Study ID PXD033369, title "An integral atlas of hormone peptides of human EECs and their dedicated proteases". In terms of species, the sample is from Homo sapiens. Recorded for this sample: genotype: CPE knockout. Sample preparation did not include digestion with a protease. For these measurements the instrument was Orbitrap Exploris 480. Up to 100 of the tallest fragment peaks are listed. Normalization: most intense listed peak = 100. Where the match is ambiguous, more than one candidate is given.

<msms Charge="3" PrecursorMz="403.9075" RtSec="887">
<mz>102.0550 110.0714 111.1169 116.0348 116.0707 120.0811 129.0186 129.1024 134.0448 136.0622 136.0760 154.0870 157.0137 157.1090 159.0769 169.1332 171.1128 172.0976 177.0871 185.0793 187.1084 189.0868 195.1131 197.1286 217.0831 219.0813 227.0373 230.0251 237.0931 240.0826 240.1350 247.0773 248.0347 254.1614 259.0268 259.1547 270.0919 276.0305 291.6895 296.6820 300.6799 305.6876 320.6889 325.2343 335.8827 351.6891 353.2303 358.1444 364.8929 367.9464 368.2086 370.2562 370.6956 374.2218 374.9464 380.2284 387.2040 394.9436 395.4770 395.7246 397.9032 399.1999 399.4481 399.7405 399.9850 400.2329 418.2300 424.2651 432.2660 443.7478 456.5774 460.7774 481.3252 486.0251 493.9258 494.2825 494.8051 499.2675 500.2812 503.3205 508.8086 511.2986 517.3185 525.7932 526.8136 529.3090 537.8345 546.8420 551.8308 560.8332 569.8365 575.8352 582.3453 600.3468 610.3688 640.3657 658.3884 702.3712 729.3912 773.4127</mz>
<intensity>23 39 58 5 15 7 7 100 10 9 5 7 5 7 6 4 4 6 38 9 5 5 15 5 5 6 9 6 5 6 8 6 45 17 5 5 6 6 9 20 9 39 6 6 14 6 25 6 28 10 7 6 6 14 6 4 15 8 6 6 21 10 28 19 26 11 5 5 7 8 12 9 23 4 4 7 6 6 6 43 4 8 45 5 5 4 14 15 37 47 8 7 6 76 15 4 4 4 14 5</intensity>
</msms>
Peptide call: RPVKEPRGLSA
How sure: 0.99
Elemental formula: C52H92N18O15
Bonds covered: 8 of 10
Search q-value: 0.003
From protein: ProSAAS (PCSK1N, Q9UHG2)
Organism: Homo sapiens
Neutral mass: 1208.701 Da
Explained peaks: imm E (102.0550), y2-H2O (159.0769), y2 (177.0871), b2 (254.1614), b5-H2O(2+) (296.6820), y6(2+) (300.6799), b5(2+) (305.6876), a3 (325.2343), b3 (353.2303), prec-H2O(3+) (397.9032), int(PRGL) (424.2651), b7(2+) (432.2660), b8(2+) (460.7774), b4 (481.3252), b9-NH3(2+) (508.8086), int(KEPR) (511.2986), b9(2+) (517.3185), b10-H2O(2+) (551.8308), b10(2+) (560.8332), y6 (600.3468), b5 (610.3688), y7 (729.3912)